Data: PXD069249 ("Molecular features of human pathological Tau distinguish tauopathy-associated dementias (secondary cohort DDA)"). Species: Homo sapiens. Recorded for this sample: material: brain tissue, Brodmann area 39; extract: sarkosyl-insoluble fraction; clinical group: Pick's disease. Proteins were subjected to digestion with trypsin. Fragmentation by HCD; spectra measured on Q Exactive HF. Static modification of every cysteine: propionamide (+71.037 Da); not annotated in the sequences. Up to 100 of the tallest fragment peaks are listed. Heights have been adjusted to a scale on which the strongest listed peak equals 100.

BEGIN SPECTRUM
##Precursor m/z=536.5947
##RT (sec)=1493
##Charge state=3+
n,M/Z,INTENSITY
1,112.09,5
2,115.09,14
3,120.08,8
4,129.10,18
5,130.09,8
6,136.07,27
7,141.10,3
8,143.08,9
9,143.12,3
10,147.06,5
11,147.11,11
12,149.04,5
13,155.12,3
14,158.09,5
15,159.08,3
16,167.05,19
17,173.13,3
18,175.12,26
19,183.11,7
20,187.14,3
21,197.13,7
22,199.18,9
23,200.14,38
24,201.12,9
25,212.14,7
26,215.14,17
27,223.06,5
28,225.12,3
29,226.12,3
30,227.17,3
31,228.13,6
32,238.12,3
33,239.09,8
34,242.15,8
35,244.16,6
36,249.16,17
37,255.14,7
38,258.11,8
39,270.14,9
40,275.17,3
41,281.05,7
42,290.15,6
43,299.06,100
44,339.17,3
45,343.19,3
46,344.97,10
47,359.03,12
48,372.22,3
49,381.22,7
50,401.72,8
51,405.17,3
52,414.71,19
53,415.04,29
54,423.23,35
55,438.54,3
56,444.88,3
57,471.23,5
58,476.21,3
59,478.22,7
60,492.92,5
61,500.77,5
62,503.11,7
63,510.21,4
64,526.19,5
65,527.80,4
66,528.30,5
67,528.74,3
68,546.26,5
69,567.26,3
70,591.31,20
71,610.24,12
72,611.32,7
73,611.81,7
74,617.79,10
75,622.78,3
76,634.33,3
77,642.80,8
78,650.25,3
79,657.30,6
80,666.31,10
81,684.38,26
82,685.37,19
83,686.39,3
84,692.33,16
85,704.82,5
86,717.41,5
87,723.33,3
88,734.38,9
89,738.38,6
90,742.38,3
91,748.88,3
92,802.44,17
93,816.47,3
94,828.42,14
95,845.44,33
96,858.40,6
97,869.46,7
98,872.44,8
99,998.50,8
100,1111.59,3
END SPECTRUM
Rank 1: LYPTSCHTACTLR
Match probability: 90%
Theoretical neutral mass: 1606.7596 Da; Precursor error: +1.7 ppm; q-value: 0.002; Species: Homo sapiens; Measured neutral mass: 1606.762 Da
Fragment matches: 136.07 is immonium Y | 175.12 is y1 | 249.16 is a2 | 666.31 is y11^2 | 617.79 is y10^2 | 872.44 is y7 | 657.30 is y11-18^2 | 112.09 is immonium R-17 | 158.09 is y1-17 | 372.22 is y3-17 | 567.26 is y9^2 | 634.33 is y5